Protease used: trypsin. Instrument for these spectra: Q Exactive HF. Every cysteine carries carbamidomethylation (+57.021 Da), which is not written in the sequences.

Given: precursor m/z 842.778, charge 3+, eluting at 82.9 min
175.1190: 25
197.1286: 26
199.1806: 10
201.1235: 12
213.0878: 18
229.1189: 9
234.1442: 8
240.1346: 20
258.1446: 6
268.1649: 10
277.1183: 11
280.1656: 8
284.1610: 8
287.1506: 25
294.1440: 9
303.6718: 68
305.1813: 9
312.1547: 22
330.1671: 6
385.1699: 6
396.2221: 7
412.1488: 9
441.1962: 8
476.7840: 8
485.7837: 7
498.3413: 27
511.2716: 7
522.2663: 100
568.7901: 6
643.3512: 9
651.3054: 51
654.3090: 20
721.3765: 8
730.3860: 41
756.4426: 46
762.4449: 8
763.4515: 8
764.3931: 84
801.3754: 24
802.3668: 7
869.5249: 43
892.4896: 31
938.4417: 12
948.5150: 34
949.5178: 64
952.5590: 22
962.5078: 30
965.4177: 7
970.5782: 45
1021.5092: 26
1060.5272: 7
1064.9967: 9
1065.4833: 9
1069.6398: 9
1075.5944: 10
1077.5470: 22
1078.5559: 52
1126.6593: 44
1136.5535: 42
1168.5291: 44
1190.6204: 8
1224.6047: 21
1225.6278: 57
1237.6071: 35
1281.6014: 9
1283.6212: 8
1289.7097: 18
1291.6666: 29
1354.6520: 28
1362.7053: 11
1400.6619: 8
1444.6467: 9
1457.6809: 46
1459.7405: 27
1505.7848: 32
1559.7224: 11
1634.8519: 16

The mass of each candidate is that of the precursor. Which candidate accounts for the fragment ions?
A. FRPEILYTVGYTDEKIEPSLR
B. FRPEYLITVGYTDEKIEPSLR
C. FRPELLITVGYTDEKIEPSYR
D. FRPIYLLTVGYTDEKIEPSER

Choice C, FRPELLITVGYTDEKIEPSYR. b and y ion matches: 3 for A, 1 for B, 21 for C and 2 for D.

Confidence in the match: 99%
Matched peaks: 175.1190 y1 | 522.2663 y4 | 651.3054 y5 | 764.3931 y6 | 892.4896 y7 | 511.2716 y8^2 | 1136.5535 y9 | 568.7901 y9^2 | 1237.6071 y10 | 1400.6619 y11 | 1457.6809 y12 | 643.3512 b5 | 756.4426 b6 | 869.5249 b7 | 970.5782 b8 | 485.7837 b8^2 | 1069.6398 b9 | 1126.6593 b10 | 1289.7097 b11 | 1505.7848 b13 | 1634.8519 b14 | 287.1506 b2-17 | 952.5590 b8-18 | 476.7840 b8-18^2 | 240.1346 EK-18 internal | 258.1446 EK internal
Likely interfering peptide: ISPVAQNDAANYITEHFGAEYSK, charge 3, m/z 842.40; its peaks: 201.1235 b2 | 234.1442 y2 | 654.3090 y6 | 801.3754 y7 | 938.4417 y8 | 1168.5291 y10 | 1281.6014 y11